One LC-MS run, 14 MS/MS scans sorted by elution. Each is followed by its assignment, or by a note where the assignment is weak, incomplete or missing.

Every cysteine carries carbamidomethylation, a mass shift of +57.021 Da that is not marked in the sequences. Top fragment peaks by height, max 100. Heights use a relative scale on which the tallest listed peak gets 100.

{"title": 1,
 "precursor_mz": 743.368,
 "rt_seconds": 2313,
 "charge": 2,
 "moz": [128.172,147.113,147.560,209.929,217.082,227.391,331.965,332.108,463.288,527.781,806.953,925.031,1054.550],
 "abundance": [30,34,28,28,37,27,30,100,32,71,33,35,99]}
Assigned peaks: {"147.113": "y1", "1054.550": "y9", "527.781": "y9²⁺", "217.082": "b2", "332.108": "b3"}
Likeliest peptide: SEDVPEKNNEPVK selected as M+1, high
Modified residues: none
Chemical formula: C62H101N17O25
Calculated mass: 1483.7155 Da
Bond coverage: 4 of 12

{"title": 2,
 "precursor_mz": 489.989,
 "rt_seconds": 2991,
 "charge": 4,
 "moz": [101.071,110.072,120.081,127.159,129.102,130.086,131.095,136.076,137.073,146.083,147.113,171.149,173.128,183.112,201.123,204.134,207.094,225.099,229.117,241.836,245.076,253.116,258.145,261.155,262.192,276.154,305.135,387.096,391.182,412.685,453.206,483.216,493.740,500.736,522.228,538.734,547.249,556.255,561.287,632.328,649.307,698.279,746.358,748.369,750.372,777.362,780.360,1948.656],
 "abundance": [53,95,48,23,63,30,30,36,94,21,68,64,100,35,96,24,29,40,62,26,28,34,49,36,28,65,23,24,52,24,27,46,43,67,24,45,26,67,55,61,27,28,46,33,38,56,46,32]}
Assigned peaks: {"147.113": "y1", "276.154": "y2", "391.182": "y3", "561.287": "y5", "632.328": "y6", "746.358": "y7", "225.099": "b2", "453.206": "b4", "556.255": "b10²⁺", "129.102": "y1-H2O", "130.086": "y1-NH3", "258.145": "y2-H2O", "483.216": "b9-H2O²⁺", "547.249": "b10-H2O²⁺", "101.071": "imm. Q", "110.072": "imm. H"}
Likeliest peptide: HSEVKDEGTQVNAGIDEK selected as M+1, very high
Modified residues: none
Chemical formula: C80H130N24O33
Calculated mass: 1954.9232 Da
Bond coverage: 9 of 17

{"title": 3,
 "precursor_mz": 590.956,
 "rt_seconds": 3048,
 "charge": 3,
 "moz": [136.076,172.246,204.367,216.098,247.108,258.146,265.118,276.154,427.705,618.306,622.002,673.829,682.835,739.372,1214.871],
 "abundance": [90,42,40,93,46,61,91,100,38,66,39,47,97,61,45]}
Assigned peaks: {"276.154": "y2", "618.306": "y11²⁺", "682.835": "y12²⁺", "739.372": "y13²⁺", "258.146": "y2-H2O", "673.829": "y12-H2O²⁺", "265.118": "a2", "136.076": "imm. Y"}
Likeliest peptide: EYLESTAVDKKDDEK selected as M+1, high
Modified residues: none
Chemical formula: C75H120N18O31
Calculated mass: 1768.8367 Da
Bond coverage: 4 of 14

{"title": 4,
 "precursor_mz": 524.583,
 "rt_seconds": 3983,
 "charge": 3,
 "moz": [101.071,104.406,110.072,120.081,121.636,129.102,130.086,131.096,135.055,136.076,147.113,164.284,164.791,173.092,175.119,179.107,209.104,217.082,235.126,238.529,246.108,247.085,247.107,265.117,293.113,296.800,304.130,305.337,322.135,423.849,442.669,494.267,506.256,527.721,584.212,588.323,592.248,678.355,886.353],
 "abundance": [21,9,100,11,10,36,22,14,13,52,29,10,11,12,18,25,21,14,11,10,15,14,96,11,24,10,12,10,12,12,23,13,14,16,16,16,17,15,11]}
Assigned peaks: {"147.113": "y1", "494.267": "y8²⁺", "209.104": "b2", "584.212": "b5", "442.669": "b7²⁺", "527.721": "b9²⁺", "592.248": "b10²⁺", "129.102": "y1-H2O", "130.086": "y1-NH3", "322.135": "b3-H2O", "101.071": "imm. Q", "110.072": "imm. H", "136.076": "imm. Y"}
Likeliest peptide: HAMEDYHVAEIQK selected as M+1, very high
Modified residues: none
Chemical formula: C68H103N19O22S
Calculated mass: 1569.7246 Da
Bond coverage: 6 of 12

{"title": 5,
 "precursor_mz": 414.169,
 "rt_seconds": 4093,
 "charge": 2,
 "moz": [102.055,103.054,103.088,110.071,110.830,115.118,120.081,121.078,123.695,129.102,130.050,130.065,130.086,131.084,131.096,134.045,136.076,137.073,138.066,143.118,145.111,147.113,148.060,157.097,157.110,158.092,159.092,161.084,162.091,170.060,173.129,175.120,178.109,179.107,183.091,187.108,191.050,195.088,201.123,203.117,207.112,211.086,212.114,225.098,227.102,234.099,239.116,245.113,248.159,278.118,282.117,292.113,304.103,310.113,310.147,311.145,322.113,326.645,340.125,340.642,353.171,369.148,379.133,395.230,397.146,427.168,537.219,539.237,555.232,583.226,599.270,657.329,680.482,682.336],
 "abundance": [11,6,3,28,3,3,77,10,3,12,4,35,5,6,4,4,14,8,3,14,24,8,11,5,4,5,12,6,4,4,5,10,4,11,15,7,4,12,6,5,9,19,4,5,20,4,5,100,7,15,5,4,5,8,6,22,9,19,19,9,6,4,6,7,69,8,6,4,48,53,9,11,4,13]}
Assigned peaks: {"148.060": "y1", "245.113": "y2", "340.125": "b3", "397.146": "b4", "583.226": "b5", "292.113": "b5²⁺", "340.642": "b6²⁺", "130.050": "y1-H2O", "227.102": "y2-H2O", "322.113": "b3-H2O", "379.133": "b4-H2O", "369.148": "a4", "555.232": "a5", "282.117": "SHG internal", "102.055": "imm. E", "110.071": "imm. H", "159.092": "imm. W"}
Likeliest peptide: DSHGWPE, high
Modified residues: none
Chemical formula: C36H46N10O13
Calculated mass: 826.3246 Da
Bond coverage: 4 of 6

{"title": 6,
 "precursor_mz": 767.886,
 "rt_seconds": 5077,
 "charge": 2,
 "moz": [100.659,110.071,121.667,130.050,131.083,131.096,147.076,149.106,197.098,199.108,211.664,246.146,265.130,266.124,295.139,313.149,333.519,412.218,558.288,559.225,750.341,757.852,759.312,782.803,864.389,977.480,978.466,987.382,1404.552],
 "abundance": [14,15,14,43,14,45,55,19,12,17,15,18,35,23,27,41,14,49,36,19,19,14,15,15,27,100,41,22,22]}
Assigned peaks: {"147.076": "y1", "246.146": "y2", "558.288": "y5", "266.124": "b2", "750.341": "b6", "864.389": "b7", "977.480": "b8", "130.050": "y1-NH3", "199.108": "PT internal", "295.139": "PTN-H2O internal", "313.149": "PTN internal", "412.218": "PTNV internal", "110.071": "imm. H"}
Likeliest peptide: HQLQQDNLPTNVQ, very high
Modified residues: none
Chemical formula: C64H103N21O23
Calculated mass: 1533.7536 Da
Bond coverage: 6 of 12

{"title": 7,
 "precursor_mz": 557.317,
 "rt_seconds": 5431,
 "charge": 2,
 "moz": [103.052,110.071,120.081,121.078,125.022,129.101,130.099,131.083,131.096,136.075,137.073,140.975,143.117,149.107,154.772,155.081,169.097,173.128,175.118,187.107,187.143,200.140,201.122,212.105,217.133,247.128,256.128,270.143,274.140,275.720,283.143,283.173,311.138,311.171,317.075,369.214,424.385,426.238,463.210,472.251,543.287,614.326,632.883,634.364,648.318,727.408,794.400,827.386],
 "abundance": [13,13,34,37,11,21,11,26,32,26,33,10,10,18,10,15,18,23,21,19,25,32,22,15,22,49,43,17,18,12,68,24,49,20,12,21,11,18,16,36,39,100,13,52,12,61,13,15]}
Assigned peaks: {"175.118": "y1", "472.251": "y4", "543.287": "y5", "614.326": "y6", "727.408": "y7", "187.107": "b2", "274.140": "b3", "169.097": "b2-H2O", "256.128": "b3-H2O", "369.214": "b4-H2O", "311.171": "AAPA internal"}
Likeliest peptide: VSSLIAAPAER, very high
Modified residues: none
Chemical formula: C48H84N14O16
Calculated mass: 1112.6190 Da
Bond coverage: 7 of 10

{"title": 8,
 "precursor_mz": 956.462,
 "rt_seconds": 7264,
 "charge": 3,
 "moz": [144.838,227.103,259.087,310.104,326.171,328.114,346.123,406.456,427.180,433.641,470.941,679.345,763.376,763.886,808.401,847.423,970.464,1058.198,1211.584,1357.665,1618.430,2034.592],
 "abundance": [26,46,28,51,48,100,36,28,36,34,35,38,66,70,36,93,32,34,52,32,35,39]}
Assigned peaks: {"1357.665": "y12", "679.345": "y12²⁺", "763.376": "y14²⁺", "847.423": "y16²⁺", "1211.584": "y24²⁺", "346.123": "b3", "328.114": "b3-H2O", "427.180": "b4-H2O", "227.103": "PE internal", "326.171": "VPE internal"}
Likeliest peptide: EESVPEVASASSPAPAPMAEEPKAEEVK selected as M+1, low

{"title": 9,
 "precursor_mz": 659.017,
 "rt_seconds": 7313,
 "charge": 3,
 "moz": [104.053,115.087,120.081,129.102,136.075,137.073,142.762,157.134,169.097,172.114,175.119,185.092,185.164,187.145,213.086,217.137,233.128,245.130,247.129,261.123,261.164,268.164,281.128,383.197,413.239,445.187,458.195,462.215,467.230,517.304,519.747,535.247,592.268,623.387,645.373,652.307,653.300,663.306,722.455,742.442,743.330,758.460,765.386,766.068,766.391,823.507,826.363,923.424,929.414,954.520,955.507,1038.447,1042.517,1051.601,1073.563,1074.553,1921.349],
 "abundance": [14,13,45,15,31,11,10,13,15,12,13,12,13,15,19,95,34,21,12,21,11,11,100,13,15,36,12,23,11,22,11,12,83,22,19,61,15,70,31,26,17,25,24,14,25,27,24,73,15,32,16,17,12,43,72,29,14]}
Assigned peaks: {"175.119": "y1", "535.247": "y5", "592.268": "y6", "663.306": "y7", "826.363": "y8", "923.424": "y9", "462.215": "y9²⁺", "1038.447": "y10", "623.387": "b6", "722.455": "b7", "823.507": "b8", "517.304": "b10-H2O²⁺", "268.164": "PAV internal", "136.075": "imm. Y"}
Likeliest peptide: KPAVINVTIDPYAGSESGR selected as M+1, very high
Modified residues: none
Chemical formula: C86H140N24O29
Calculated mass: 1973.0218 Da
Bond coverage: 10 of 18

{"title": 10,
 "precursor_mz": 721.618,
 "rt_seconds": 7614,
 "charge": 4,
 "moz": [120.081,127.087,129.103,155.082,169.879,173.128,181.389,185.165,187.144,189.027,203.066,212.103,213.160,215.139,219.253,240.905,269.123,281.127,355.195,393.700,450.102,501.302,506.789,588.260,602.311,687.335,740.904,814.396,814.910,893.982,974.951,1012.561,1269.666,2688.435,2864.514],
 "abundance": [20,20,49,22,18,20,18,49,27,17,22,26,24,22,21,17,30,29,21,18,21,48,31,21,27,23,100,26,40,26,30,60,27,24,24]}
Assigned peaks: {"501.302": "y4", "1012.561": "y9", "506.789": "y9²⁺", "740.904": "y14²⁺", "588.260": "b6", "687.335": "b7", "129.103": "y1-H2O", "269.123": "PNG internal", "355.195": "PEK internal"}
Likeliest peptide: SKADDAVSDANTNLPNGSLPDVSLPEKK selected as M+1, low

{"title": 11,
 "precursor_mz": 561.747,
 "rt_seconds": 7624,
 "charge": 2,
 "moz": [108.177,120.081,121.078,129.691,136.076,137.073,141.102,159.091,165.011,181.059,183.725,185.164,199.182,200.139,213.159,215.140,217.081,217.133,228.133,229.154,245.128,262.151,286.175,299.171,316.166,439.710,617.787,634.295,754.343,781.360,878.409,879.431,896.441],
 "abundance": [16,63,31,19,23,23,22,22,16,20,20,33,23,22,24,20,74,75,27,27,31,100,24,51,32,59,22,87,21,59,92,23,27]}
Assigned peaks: {"262.151": "y2", "634.295": "y5", "781.360": "y6", "878.409": "y7", "439.710": "y7²⁺", "245.128": "y2-NH3", "217.081": "a2", "316.166": "PFA internal", "120.081": "imm. F", "159.091": "imm. W"}
Likeliest peptide: DEPFAWDSR, very high
Modified residues: none
Chemical formula: C50H67N13O17
Calculated mass: 1121.4778 Da
Bond coverage: 4 of 8

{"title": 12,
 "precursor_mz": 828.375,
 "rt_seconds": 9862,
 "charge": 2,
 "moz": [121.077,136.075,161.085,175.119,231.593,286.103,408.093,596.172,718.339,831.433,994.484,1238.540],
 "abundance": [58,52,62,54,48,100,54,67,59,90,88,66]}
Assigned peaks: {"175.119": "y1", "718.339": "y6", "831.433": "y7", "994.484": "y8", "1238.540": "y10", "286.103": "b3-H2O", "136.075": "imm. Y"}
Likeliest peptide: DTSLDEYLDEIGER selected as M+1, high
Modified residues: none
Chemical formula: C69H107N17O30
Calculated mass: 1653.7370 Da
Bond coverage: 5 of 13

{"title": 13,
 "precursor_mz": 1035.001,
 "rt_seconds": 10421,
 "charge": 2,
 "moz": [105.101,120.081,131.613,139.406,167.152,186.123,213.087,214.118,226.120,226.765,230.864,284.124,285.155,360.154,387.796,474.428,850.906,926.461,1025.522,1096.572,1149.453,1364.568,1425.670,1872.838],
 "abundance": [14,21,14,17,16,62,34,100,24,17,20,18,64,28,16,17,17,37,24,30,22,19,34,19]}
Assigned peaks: {"926.461": "y7", "1025.522": "y8", "1096.572": "y9", "1425.670": "y12", "214.118": "b2", "285.155": "b3", "186.123": "a2", "213.087": "PD internal", "284.124": "APD internal", "360.154": "PDF internal", "120.081": "imm. F"}
Likeliest peptide: NVAPDFEAEAVFDQEFIK, high
Modified residues: none
Chemical formula: C95H137N21O31
Calculated mass: 2067.9789 Da
Bond coverage: 6 of 17

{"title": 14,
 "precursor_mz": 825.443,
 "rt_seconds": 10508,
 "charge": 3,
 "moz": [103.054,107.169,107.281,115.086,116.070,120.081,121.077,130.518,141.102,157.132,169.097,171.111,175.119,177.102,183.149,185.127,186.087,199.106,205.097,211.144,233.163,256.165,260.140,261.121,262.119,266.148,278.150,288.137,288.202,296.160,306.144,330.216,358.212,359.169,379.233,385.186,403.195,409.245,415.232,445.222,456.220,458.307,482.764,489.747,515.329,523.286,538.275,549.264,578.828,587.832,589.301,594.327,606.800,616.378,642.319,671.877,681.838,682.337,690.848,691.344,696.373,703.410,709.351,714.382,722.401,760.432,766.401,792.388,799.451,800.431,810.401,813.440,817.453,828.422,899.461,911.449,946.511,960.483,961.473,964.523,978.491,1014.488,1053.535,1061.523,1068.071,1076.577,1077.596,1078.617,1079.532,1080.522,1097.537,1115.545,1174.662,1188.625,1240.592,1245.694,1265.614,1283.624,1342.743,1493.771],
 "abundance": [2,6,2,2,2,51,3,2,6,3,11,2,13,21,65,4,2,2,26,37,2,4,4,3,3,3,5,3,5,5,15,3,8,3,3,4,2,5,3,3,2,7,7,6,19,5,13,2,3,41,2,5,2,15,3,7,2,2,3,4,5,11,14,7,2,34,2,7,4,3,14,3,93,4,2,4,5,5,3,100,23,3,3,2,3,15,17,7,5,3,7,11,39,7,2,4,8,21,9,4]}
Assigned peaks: none
Likeliest peptide: no confident match

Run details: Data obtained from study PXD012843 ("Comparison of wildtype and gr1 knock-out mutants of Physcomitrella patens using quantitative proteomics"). The sample analysed here came from Physcomitrium patens. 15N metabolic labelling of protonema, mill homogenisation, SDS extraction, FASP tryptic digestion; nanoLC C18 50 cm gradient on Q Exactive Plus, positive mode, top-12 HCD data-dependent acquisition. Sample details: material: protonema; treatment: high light; time: 1 h; mixed genotypes: wild type background (plastid roGFP2 sensor line) and gr1 knockout. The protein sample was treated with trypsin for digestion. Fragmentation mode: HCD.